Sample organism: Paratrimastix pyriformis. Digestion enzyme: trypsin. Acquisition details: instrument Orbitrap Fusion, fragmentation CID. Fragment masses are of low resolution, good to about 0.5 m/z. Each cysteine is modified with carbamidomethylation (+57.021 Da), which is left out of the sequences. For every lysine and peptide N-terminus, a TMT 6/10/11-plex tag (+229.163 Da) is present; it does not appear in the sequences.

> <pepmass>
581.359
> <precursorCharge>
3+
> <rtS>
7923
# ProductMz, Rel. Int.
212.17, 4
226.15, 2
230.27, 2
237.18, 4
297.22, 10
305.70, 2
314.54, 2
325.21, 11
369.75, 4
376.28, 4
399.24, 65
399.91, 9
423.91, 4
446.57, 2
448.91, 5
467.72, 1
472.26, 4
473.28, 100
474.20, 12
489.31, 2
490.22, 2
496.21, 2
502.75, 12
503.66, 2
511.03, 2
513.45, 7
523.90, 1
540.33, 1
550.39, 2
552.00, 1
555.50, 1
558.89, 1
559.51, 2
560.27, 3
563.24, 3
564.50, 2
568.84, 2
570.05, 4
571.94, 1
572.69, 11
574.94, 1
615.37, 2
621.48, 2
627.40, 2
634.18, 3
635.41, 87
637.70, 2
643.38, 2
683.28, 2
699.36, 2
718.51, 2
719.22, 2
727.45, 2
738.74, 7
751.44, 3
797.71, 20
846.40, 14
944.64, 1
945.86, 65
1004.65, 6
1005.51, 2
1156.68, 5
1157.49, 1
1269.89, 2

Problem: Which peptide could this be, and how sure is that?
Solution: LIDAGFVPGGIPK
Confidence in the match: 99%
Alternatives: nothing close

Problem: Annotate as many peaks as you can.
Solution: y2 = 473.28, b11++ = 635.41, y6++ = 399.24, b7 = 945.86, y6 = 797.71, b6 = 846.40, y2 M+1 = 474.20, y7++ = 448.91, b10 = 1156.68, y1 = 376.28, b10-H2O++ = 570.05, y2++ = 237.18, b6++ = 423.91, b5 = 699.36, b9++ = 550.39, b10 M+1 = 1157.49

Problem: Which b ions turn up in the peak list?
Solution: b5, b6, b7, b9, b10 and b11.